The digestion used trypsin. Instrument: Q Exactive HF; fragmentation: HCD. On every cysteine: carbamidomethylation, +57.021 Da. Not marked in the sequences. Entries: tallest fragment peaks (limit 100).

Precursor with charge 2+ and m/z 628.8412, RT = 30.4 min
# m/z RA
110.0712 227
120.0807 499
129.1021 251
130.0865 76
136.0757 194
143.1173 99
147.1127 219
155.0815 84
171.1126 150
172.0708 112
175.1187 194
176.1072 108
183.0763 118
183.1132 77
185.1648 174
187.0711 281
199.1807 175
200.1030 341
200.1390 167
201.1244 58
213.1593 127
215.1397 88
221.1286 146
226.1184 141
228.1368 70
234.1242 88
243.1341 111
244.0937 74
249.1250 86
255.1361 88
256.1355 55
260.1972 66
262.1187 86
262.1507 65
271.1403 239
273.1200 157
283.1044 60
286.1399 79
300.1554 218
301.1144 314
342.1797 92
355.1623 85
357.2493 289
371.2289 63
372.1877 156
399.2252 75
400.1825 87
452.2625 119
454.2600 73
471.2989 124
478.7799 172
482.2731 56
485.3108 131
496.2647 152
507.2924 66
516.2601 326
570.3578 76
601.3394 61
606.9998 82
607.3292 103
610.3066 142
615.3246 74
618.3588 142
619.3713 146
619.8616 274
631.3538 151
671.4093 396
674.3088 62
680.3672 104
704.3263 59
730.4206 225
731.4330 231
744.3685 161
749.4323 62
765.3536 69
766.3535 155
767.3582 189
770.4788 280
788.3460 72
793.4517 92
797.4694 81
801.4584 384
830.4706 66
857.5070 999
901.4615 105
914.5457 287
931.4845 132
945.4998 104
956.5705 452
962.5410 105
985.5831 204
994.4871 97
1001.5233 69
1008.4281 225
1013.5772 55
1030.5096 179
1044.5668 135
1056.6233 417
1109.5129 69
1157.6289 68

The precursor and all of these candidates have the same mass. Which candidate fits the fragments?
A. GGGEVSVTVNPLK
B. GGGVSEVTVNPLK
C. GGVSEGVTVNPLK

Option: A; peptide: GGGEVSVTVNPLK. Matches among the b and y ions: 12 for A, 9 for B and 8 for C.

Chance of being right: 0.90
Explained peaks: 129.10 y1-H2O | 130.09 y1-NH3 | 147.11 y1 | 172.07 b3 | 244.09 GGE internal | 260.20 y2 | 273.12 a4 | 283.10 b4-H2O | 286.14 GEV internal | 301.11 b4 | 357.25 y3 | 372.19 a5 | 400.18 b5 | 454.26 y4-NH3 | 471.30 y4 | 570.36 y5 | 671.41 y6 | 770.48 y7 | 857.51 y8 | 956.57 y9